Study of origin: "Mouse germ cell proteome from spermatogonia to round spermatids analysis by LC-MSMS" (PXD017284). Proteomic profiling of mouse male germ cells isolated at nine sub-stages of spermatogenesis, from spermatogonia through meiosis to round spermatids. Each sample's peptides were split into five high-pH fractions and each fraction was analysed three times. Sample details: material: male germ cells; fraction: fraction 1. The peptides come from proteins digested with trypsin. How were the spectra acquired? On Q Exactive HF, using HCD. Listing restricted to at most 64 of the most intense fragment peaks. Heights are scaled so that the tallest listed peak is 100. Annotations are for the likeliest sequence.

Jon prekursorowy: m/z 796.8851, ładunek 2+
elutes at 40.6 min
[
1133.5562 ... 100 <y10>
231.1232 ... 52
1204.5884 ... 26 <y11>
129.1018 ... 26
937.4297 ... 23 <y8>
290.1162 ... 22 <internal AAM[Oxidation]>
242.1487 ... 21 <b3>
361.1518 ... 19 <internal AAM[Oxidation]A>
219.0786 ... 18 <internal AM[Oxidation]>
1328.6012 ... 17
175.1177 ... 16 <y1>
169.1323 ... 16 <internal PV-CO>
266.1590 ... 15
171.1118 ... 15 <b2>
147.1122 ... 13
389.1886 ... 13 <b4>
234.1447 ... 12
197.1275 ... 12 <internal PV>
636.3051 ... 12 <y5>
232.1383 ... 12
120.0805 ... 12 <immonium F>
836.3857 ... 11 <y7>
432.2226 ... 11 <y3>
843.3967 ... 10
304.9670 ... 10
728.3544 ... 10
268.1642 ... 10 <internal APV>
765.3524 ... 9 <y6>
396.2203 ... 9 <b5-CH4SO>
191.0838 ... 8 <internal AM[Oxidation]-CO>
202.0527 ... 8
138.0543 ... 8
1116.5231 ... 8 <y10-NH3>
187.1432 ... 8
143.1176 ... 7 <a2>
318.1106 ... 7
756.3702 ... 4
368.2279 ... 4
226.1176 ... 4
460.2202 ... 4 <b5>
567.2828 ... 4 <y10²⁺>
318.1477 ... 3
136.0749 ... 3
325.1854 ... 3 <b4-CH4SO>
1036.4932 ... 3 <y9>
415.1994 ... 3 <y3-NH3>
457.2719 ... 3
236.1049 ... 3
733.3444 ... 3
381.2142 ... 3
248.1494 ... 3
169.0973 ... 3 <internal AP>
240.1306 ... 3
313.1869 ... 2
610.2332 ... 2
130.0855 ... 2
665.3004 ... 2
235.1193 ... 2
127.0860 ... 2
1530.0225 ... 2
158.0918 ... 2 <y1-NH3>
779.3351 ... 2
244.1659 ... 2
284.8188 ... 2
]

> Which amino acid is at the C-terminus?
Arginine, R.

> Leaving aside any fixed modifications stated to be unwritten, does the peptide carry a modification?
Yes, specifically oxidation on M4.

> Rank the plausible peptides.
VAAM[Oxidation]APVTAEGFQER
Certainty: secure

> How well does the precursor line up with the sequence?
Compared with the calculated m/z (796.8905), the error amounts to -6.8 ppm.